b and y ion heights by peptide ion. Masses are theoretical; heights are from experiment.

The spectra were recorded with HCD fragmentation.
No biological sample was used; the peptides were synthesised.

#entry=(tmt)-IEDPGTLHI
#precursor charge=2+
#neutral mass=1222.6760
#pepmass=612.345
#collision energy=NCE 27
269.161 : 40.0 = y2
343.254 : 2.0 = b1
382.245 : 6.0 = y3
472.297 : 2.0 = b2
546.798 : 49.0 = b8++
587.324 : 100.0 = b3
637.367 : 66.0 = y6
741.398 : 2.0 = b5
842.446 : 11.0 = b6
955.530 : 38.0 = b7

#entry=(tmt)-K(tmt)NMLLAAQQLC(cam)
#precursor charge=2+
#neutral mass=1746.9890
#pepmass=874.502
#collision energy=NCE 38
179.048 : 42.0 = y1
292.133 : 17.0 = y2
420.191 : 2.0 = y3
529.843 : 85.0 = b5++
565.362 : 100.0 = b6++
587.428 : 11.0 = b1
600.881 : 63.0 = b7++
664.910 : 45.0 = b8++
701.471 : 9.0 = b2
728.939 : 17.0 = b9++
832.512 : 16.0 = b3
945.596 : 23.0 = b4
1058.680 : 22.0 = b5
1129.717 : 20.0 = b6
1200.754 : 14.0 = b7
1328.812 : 8.0 = b8
1456.871 : 1.0 = b9

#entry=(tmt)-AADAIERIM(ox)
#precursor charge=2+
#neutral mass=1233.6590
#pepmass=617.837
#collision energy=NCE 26
166.053 : 21.0 = y1
279.137 : 14.0 = y2
301.207 : 19.0 = b1
372.244 : 10.0 = b2
435.238 : 14.0 = y3
478.772 : 55.0 = b7++
487.271 : 100.0 = b3
535.314 : 42.0 = b8++
558.308 : 23.0 = b4
671.393 : 31.0 = b5
677.365 : 4.0 = y5
748.402 : 71.0 = y6
800.435 : 25.0 = b6
863.429 : 9.0 = y7
934.466 : 13.0 = y8

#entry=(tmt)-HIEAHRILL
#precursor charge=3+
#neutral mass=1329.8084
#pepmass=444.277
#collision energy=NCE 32
132.102 : 9.0 = y1
184.118 : 9.0 = b1++
240.660 : 4.0 = b2++
245.186 : 4.0 = y2
305.182 : 22.0 = b3++
326.219 : 14.0 = y5++
340.700 : 5.0 = b4++
361.737 : 9.0 = y6++
367.229 : 100.0 = b1
409.230 : 2.0 = b5++
426.259 : 3.0 = y7++
480.313 : 22.0 = b2
482.801 : 2.0 = y8++
487.280 : 31.0 = b6++
514.371 : 13.0 = y4
543.822 : 14.0 = b7++
600.364 : 10.0 = b8++
609.356 : 22.0 = b3
651.430 : 22.0 = y5
680.393 : 7.0 = b4
722.467 : 30.0 = y6
851.510 : 15.0 = y7
964.594 : 2.0 = y8

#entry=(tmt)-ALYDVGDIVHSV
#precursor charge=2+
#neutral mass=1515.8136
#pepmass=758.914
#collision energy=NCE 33
205.118 : 5.0 = y2
301.207 : 12.0 = b1
342.177 : 100.0 = y3
414.291 : 14.0 = b2
441.246 : 11.0 = y4
554.330 : 5.0 = y5
577.355 : 9.0 = b3
656.859 : 34.0 = b10++
692.382 : 46.0 = b4
700.375 : 22.0 = b11++
726.378 : 2.0 = y7
791.450 : 11.0 = b5
825.446 : 4.0 = y8
848.472 : 4.0 = b6
963.498 : 79.0 = b7
1076.583 : 48.0 = b8
1175.651 : 59.0 = b9

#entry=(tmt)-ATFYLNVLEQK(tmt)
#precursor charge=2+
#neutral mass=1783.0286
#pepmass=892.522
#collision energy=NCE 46
301.207 : 87.0 = b1
376.276 : 38.0 = y1
402.255 : 100.0 = b2
504.334 : 28.0 = y2
549.323 : 97.0 = b3
633.377 : 17.0 = y3
712.387 : 78.0 = b4
746.461 : 12.0 = y4
825.471 : 33.0 = b5
845.529 : 4.0 = y5
939.514 : 36.0 = b6
959.572 : 3.0 = y6
1038.582 : 6.0 = b7
1072.656 : 1.0 = y7
1151.666 : 2.0 = b8

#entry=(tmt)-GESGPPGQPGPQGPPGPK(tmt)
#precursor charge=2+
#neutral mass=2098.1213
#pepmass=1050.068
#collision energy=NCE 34
287.192 : 3.0 = b1
376.276 : 3.0 = y1
416.234 : 12.0 = b2
473.328 : 16.0 = y2
503.266 : 11.0 = b3
530.350 : 8.0 = y3
560.288 : 20.0 = b4
580.835 : 9.0 = y10++
627.403 : 17.0 = y4
657.341 : 13.0 = b5
724.456 : 47.0 = y5
770.428 : 20.0 = y14++
781.477 : 32.0 = y6
798.938 : 4.0 = y15++
811.415 : 11.0 = b7
939.473 : 100.0 = b8
1006.588 : 16.0 = y8
1036.526 : 2.0 = b9
1063.610 : 6.0 = y9
1093.548 : 12.0 = b10
1160.662 : 74.0 = y10
1318.659 : 10.0 = b12
1345.743 : 2.0 = y12
1375.680 : 14.0 = b13
1442.795 : 6.0 = y13
1472.733 : 2.0 = b14
1539.848 : 3.0 = y14
1626.807 : 2.0 = b16

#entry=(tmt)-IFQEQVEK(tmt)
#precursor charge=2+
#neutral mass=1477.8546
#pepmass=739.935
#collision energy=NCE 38
343.254 : 100.0 = b1
376.276 : 67.0 = y1
490.323 : 45.0 = b2
505.318 : 48.0 = y2
604.387 : 30.0 = y3
618.381 : 34.0 = b3
732.445 : 30.0 = y4
747.424 : 34.0 = b4
861.488 : 23.0 = y5
875.482 : 34.0 = b5
974.551 : 18.0 = b6
989.547 : 15.0 = y6
1103.593 : 14.0 = b7
1136.615 : 39.0 = y7

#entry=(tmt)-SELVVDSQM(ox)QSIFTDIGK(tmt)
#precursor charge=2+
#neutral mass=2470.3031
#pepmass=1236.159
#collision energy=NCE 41
317.202 : 16.0 = b1
376.276 : 21.0 = y1
433.297 : 48.0 = y2
446.245 : 88.0 = b2
546.381 : 51.0 = y3
559.329 : 100.0 = b3
658.397 : 74.0 = b4
661.408 : 14.0 = y4
757.466 : 24.0 = b5
762.456 : 12.0 = y5
872.493 : 48.0 = b6
909.524 : 20.0 = y6
959.525 : 10.0 = b7
1022.608 : 5.0 = y7
1087.583 : 7.0 = b8
1109.640 : 6.0 = y8

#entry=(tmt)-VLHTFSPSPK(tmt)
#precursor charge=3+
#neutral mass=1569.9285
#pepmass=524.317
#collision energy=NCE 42
237.168 : 14.0 = y2++
280.684 : 1.0 = y3++
290.194 : 47.0 = b3++
329.239 : 36.0 = b1
340.718 : 27.0 = b4++
376.276 : 50.0 = y1
442.323 : 85.0 = b2
457.768 : 3.0 = b6++
473.328 : 100.0 = y2
560.361 : 24.0 = y3
579.382 : 25.0 = b3
657.413 : 27.0 = y4
680.429 : 5.0 = b4
744.445 : 10.0 = y5
827.498 : 2.0 = b5
891.514 : 2.0 = y6

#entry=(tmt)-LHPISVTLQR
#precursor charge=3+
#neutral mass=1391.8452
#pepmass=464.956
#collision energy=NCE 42
175.119 : 28.0 = y1
240.660 : 11.0 = b2++
289.187 : 2.0 = b3++
303.178 : 5.0 = y2
343.254 : 86.0 = b1
389.245 : 2.0 = b5++
416.262 : 6.0 = y3
480.313 : 100.0 = b2
517.309 : 14.0 = y4
616.378 : 8.0 = y5
703.410 : 54.0 = y6
816.494 : 12.0 = y7
913.547 : 3.0 = y8